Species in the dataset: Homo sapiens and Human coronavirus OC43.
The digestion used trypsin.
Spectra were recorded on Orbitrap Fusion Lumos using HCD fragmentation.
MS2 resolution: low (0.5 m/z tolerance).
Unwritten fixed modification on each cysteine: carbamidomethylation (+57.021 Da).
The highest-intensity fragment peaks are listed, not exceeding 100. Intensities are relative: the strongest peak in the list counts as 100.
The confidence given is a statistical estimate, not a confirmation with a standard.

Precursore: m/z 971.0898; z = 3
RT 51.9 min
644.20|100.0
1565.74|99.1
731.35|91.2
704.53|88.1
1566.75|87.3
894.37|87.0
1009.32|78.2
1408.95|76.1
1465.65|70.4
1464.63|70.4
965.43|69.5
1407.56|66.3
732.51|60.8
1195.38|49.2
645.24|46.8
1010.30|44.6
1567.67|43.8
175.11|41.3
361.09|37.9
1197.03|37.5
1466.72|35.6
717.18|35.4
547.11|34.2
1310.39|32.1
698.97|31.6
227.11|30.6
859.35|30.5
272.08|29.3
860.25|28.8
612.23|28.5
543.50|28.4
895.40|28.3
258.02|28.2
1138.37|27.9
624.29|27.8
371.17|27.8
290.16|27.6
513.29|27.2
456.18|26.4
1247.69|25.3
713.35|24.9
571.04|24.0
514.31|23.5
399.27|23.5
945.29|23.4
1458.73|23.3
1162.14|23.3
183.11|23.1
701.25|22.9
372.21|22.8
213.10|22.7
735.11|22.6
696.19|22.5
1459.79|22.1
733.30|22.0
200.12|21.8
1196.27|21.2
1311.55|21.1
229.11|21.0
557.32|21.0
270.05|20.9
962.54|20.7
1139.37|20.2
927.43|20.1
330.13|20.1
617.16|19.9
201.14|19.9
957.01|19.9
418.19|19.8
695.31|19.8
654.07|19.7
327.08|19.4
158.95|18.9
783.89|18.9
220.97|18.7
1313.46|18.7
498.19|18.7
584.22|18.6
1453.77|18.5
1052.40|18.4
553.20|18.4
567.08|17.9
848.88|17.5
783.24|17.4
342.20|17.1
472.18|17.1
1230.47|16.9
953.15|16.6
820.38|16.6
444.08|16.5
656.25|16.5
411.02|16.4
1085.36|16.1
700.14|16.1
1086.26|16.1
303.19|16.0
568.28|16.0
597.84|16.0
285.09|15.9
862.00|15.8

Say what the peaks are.
m/z 175.11: y(1)
m/z 361.09: y(3)
m/z 644.20: y(5)
m/z 731.35: y(6)
m/z 894.37: y(7)
m/z 1009.32: y(8)
m/z 1138.37: y(9)
m/z 1195.38: y(10)
m/z 1310.39: y(11)
m/z 1407.56: y(12)
m/z 704.53: y(12)²⁺
m/z 1464.63: y(13)
m/z 1565.74: y(14)
m/z 783.24: y(14)²⁺
m/z 1247.69: y(23)²⁺
m/z 418.19: b(4)
m/z 735.11: b(7)
m/z 945.29: b(9)
m/z 859.35: b(17)²⁺
m/z 617.16: b(6)-NH3
m/z 717.18: b(7)-H2O
m/z 927.43: b(9)-H2O
m/z 1230.47: b(12)-NH3
m/z 272.08: y(2)-H2O or b(3)-H2O
m/z 290.16: y(2) or b(3)
m/z 547.11: y(4) or b(5)
m/z 158.95: imm W
m/z 645.24: y(5) M+1
m/z 895.40: y(7) M+1
m/z 1010.30: y(8) M+1
m/z 1196.27: y(10) M+1
m/z 1465.65: y(13) M+1
m/z 1566.75: y(14) M+1

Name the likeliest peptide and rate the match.
MSAQESTPIMNGVTGPDGEDYSPWADR
Reliability: very high
Could also be: none

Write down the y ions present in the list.
y1, y3, y5, y6, y7, y8, y9, y10, y11, y12, y13, y14 and y23.

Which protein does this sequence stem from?
BAR/IMD domain-containing adapter protein 2 (BAIAP2, Q9UQB8, Homo sapiens), residues 290 to 316.

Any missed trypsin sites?
No, none.

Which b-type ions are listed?
b4, b7, b9 and b17.